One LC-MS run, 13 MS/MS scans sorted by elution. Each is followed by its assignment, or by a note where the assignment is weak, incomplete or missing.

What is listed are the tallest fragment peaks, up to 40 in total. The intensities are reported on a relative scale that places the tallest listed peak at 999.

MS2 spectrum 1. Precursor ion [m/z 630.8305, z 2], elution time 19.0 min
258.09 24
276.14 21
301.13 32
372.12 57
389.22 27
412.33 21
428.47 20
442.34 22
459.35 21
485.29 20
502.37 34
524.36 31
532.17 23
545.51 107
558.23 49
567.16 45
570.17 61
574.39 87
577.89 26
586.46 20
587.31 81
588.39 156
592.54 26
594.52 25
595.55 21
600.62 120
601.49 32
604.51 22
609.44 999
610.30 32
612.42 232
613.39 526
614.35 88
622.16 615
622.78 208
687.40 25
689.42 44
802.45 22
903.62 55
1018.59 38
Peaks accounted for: y5 574.39; y6 +D 689.42; y7 +L 802.45; y8 +T 903.62; y9 +D 1018.59; y10 2+ +A 545.51; b4 459.35; b6 +LD 687.40; b4-NH3 442.34; parent-H2O 2+ 622.16; parent-NH3 2+ 622.78
Candidate peptides:
  K(carb)ADTLDEARAK (tentative)
  (carb)-KADTLDEARAK (speculative)

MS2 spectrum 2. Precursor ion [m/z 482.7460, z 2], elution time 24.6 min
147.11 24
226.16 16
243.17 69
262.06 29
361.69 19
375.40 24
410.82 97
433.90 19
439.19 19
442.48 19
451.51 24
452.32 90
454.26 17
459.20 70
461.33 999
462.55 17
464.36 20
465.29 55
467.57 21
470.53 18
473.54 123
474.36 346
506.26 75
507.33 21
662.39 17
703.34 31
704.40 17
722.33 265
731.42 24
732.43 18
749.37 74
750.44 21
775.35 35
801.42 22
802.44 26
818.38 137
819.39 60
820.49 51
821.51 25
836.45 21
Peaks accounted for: y1 +K 147.11; y2 +D 262.06; y4 +PF 506.26; y6 +SR 749.37; y6 2+ 375.40; y7 2+ +A 410.82; b4 459.20; b6 +PF 703.34; b7 +D 818.38; y6-H2O 731.42; y7-H2O 802.44; b7-NH3 801.42; parent-H2O 2+ 473.54; y4 isotope 507.33; b6 isotope 704.40; y6 isotope 750.44; b7 isotope 819.39
Candidate peptides:
  (carb)-TASRPFDK (good)

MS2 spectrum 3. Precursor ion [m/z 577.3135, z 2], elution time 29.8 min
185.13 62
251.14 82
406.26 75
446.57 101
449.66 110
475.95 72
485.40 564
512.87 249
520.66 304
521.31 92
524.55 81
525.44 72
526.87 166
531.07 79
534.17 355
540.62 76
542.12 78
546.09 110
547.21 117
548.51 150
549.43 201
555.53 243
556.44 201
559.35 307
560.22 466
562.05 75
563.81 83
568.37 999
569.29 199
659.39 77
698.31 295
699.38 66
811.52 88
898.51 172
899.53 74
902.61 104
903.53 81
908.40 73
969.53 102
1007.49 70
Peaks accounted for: y4 569.29; y5 +E 698.31; y6 +L 811.52; y6 2+ 406.26; y7 +S 898.51; y8 +A 969.53; y8 2+ 485.40; y9 2+ +A 520.66; b2 +LA 185.13; b8 908.40; b9 +V 1007.49; parent-H2O 2+ 568.37; y5 isotope 699.38; y7 isotope 899.53
Candidate peptides:
  LAASLEEH(cam)VK (tentative)
  LAASLEE(cam)HVK (speculative)

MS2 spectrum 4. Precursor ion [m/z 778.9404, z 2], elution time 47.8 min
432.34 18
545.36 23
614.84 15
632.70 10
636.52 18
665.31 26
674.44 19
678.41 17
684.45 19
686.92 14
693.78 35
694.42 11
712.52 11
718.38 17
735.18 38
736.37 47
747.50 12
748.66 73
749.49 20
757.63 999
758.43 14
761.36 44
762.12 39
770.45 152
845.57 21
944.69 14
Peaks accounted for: no assignments
Candidate peptides: no peptide assigned

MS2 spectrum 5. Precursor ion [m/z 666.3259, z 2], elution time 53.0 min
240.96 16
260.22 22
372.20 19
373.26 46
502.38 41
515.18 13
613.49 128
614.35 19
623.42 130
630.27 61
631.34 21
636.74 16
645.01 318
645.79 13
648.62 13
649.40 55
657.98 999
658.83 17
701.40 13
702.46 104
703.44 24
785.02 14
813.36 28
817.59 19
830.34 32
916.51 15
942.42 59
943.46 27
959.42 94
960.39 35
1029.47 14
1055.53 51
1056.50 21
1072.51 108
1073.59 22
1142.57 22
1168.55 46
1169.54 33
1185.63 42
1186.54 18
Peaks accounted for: y2 +IK 260.22; y3 +I 373.26; y4 +E 502.38; y6 +AE 702.46; b5 630.27; b6 +A 701.40; b7 +E 830.34; b8 +E 959.42; b9 +I 1072.51; b10 +I 1185.63; y5-H2O 613.49; b7-NH3 813.36; b8-NH3 942.42; b9-NH3 1055.53; b10-NH3 1168.55; y6 isotope 703.44; b8-NH3 isotope 943.46; b8 isotope 960.39; b9-NH3 isotope 1056.50; b9 isotope 1073.59; b10-NH3 isotope 1169.54; b10 isotope 1186.54
Candidate peptides:
  (carb)-GREEDAEEIIK (good)

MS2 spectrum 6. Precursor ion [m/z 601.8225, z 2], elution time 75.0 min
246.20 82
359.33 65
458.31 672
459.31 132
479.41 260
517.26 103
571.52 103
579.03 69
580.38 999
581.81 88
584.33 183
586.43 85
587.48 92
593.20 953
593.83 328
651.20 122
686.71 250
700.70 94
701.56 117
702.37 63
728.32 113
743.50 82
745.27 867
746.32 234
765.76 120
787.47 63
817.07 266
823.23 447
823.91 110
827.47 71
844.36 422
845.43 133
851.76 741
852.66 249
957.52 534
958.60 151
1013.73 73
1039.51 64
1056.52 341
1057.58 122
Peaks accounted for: y2 +VK 246.20; y3 +L 359.33; y4 +V 458.31; y8 957.52; b4 517.26; b6 +LD 745.27; b7 +V 844.36; b9 +LV 1056.52; b6-NH3 728.32; b7-NH3 827.47; b9-NH3 1039.51; y8 2+ or b8 2+ 479.41; parent-H2O 2+ 593.20; y4 isotope 459.31; b6 isotope 746.32; b7 isotope 845.43; y8 isotope 958.60; b9 isotope 1057.58
Candidate peptides:
  (carb)-SDRDLDVLVK (tentative)

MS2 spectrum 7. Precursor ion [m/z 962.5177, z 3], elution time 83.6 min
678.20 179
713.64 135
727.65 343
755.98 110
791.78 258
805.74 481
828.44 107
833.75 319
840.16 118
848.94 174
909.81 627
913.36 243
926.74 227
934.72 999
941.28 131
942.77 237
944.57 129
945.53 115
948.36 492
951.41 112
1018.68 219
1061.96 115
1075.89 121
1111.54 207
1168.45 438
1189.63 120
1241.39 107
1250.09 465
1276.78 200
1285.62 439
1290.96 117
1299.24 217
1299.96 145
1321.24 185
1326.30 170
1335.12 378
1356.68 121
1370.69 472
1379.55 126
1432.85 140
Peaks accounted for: y10 1018.68; y12 +GN 1189.63; y13 +S 1276.78; y15 +GV 1432.85; y19 2+ 909.81; b12 2+ 678.20; b13 2+ +V 727.65; b14 2+ +G 755.98; b16 2+ +VS 848.94; b18 2+ +GN 934.72; b21 2+ +PGQ 1075.89; b22 2+ +A 1111.54; b23 2+ +N 1168.45; b24 2+ +Y 1250.09; b24 3+ 833.75; b25 2+ +V 1299.24; b26 2+ +A 1335.12; b27 2+ +A 1370.69; b16-H2O 2+ 840.16; b15 2+ or y24 3+ 805.74
Candidate peptides:
  (carb)-QRSGRIINVSSIVGVSGNPGQANYVAAK (tentative)

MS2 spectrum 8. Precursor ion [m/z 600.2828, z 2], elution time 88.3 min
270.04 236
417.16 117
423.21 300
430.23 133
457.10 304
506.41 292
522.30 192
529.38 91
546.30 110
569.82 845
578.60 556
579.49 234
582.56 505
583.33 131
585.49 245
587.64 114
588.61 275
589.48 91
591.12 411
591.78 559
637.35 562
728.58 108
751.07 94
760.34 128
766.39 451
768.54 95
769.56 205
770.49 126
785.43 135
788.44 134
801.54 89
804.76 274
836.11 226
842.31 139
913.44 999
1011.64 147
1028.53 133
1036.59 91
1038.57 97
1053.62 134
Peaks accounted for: y3 +FEK 423.21; y4 +V 522.30; y5 +D 637.35; y6 +E 766.39; y7 +F 913.44; y7 2+ 457.10; y8 +D 1028.53; b8 1053.62; b2-NH3 270.04; b3-NH3 417.16; b4-NH3 546.30; b6-NH3 760.34; parent-H2O 2+ 591.12
Candidate peptides:
  (carb)-KDFEDVFEK (fair)
  K(carb)DFEDVFEK (speculative)

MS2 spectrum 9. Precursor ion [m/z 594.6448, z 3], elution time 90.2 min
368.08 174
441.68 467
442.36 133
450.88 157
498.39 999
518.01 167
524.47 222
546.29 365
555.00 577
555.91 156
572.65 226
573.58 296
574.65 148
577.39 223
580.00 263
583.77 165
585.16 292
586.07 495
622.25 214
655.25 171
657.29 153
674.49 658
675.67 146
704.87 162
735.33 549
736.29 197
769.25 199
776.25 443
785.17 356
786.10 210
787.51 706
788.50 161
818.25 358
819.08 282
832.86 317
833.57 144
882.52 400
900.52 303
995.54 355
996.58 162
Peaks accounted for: y5 546.29; y6 +Q 674.49; y7 +I 787.51; y8 +I 900.52; y8 2+ 450.88; y9 2+ +F 524.47; b5 622.25; b6 +I 735.33; b7 +F 882.52; b7 2+ 441.68; b8 +I 995.54; b8 2+ 498.39; b9 2+ +I 555.00; b13 2+ 769.25; b14 2+ +V 818.25; y6 isotope 675.67; b6 isotope 736.29; y7 isotope 788.50; b8 isotope 996.58
Candidate peptides:
  (carb)-HESPQIFIIQNGEVK (fair)

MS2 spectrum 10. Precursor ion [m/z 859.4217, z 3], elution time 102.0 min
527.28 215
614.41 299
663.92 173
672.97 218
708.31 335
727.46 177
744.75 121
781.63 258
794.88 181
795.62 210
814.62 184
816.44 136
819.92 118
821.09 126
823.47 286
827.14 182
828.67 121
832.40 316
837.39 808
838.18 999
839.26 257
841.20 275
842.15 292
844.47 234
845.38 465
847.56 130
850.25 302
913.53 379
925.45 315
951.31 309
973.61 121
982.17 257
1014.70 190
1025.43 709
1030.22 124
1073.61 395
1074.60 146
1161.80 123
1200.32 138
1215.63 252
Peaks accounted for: y5 527.28; y6 +S 614.41; y7 +I 727.46; y9 +GE 913.53; y10 +T 1014.70; y11 +F 1161.80; b12 2+ 672.97; b13 2+ +A 708.31; b15 2+ +FT 832.40; b17 2+ +GE 925.45; b18 2+ +I 982.17; b19 2+ +S 1025.43; b12-H2O 2+ 663.92; b15-H2O 2+ 823.47; b23 2+ or y12-NH3 1215.63
Candidate peptides:
  VGAQNMH(cam)FEESGAFTGEISPVALK (speculative)
  (cam)-VGAQNMHFEESGAFTGEISPVALK (speculative)
  VGAQNM(cam)HFEESGAFTGEISPVALK (speculative)

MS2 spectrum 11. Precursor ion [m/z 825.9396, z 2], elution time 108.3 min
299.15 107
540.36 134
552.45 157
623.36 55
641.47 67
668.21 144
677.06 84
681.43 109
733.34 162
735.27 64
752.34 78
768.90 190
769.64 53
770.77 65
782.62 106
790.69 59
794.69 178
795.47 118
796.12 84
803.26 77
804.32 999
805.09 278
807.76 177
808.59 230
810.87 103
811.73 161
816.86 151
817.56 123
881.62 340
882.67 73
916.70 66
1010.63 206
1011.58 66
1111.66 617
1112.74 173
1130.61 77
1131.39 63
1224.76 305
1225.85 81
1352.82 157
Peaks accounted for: y5 552.45; y6 +E 681.43; y7 +L 794.69; y8 +S 881.62; y9 +E 1010.63; y10 +T 1111.66; y11 +L 1224.76; y12 +Q 1352.82; y12 2+ 677.06; y14 2+ +AI 768.90; b3 +(carb)-AAI 299.15; b5 +QL 540.36; b6 +T 641.47; b6-H2O 623.36; parent-H2O 2+ 816.86; y8 isotope 882.67; y9 isotope 1011.58; y10 isotope 1112.74; y11 isotope 1225.85
Candidate peptides:
  (carb)-AAIQLTESLEGYGKK (good)

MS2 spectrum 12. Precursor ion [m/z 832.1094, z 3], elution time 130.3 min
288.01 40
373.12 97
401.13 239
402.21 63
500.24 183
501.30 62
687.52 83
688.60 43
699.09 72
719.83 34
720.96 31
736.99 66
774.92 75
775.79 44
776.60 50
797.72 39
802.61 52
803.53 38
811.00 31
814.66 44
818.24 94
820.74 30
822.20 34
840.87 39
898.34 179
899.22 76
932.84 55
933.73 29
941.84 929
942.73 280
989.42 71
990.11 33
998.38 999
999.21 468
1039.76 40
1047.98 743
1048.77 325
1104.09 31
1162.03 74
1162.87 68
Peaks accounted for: y6 687.52; y7 +D 802.61; y16 2+ 898.34; y17 2+ +S 941.84; y18 2+ +I 998.38; y19 2+ +V 1047.98; y20 2+ +I 1104.09; b2 +(carb)-ED 288.01; b3 +I 401.13; b4 +V 500.24; a3 373.12; b3 isotope 402.21; b4 isotope 501.30; y6 isotope 688.60
Candidate peptides:
  (carb)-EDIVISDELNHASIIDGIRLTK (good)

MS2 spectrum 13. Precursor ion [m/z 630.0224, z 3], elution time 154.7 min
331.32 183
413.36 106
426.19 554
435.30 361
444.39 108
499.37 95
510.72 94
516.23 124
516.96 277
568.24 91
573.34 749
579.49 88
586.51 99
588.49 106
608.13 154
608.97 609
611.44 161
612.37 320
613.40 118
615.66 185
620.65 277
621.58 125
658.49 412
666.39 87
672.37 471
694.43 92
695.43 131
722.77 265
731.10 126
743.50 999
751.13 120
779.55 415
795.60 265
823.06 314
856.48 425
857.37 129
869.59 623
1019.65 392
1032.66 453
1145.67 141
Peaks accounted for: y3 +SPK 331.32; y4 +L 444.39; y5 +E 573.34; y6 +V 672.37; y7 +A 743.50; y8 +L 856.48; y9 +Y 1019.65; y9 2+ 510.72; y10 2+ +R 588.49; y13 2+ +ALT 731.10; y14 2+ +E 795.60; b5 499.37; b6 +L 612.37; b8 +TR 869.59; b8 2+ 435.30; b9 +Y 1032.66; b9 2+ 516.96; b10 +L 1145.67; b11 2+ +A 608.97; b12 2+ +V 658.49; b14 2+ +EL 779.55; b15 2+ +S 823.06; y10-H2O 2+ 579.49; y12 2+ or b7-H2O 695.43; b6 isotope 613.40; y8 isotope 857.37
Candidate peptides:
  (carb)-AALEALTRYLAVELSPK (fair)

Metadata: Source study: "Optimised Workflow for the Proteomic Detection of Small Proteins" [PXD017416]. The sample is from Bacillus subtilis subsp. subtilis str. 168. The sample: strain: 168 trp+; material: cells; extract: Lys-C digest; method: LTQ Orbitrap Elite, CID. For these spectra the fragmentation method was CID. Low-resolution MS/MS; allow 0.5 m/z on fragment masses.